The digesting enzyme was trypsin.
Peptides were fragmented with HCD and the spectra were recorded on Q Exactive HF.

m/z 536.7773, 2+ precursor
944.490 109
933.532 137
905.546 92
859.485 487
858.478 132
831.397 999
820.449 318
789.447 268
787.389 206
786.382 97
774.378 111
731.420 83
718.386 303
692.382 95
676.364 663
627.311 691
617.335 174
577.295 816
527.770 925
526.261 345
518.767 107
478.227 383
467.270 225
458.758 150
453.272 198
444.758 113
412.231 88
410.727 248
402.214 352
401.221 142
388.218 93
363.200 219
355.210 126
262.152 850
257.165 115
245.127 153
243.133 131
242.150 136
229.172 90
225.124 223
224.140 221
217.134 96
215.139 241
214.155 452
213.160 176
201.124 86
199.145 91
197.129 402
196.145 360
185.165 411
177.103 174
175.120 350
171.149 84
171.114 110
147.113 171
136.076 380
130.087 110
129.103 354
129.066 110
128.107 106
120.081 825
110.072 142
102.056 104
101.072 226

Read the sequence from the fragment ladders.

Precursor m/z = 536.7773, charge = 2+, neutral mass = 1071.540 Da.

For the y series, read from the C-terminus and start from water plus a proton (19.018):
y1 175.120: +156.102 = R
y3 363.200: +188.080 = tentatively G + M, or S + T, order unknown
y4 526.261: +163.061 = Y
y5 627.311: +101.050 = T
y6 774.378: +147.067 = F
y7 831.397: +57.019 = G
y8 944.490: +113.093 = L/I
Last y ion to whole peptide (MH+): 128.06 = Q

These steps get as far as QLGFTY[gap 188.080]R, leaving the gaps open. L is written for L/I.

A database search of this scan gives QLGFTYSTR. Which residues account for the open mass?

188.080 = ST (calculated 188.080)
Its calculated mass is 1071.535 Da, and the precursor gives 1071.540.

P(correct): 99%
Fragment ions: 831.397: y7, 527.770: parent-H2O 2+, 120.081: imm F, 627.311: y5, 214.155: a2, 136.076: imm Y, 175.120: y1, 526.261: y4, 101.072: a1, 225.124: b2-NH3, 224.140: b2-H2O, 363.200: y3, 242.150: b2, 774.378: y6, 944.490: y8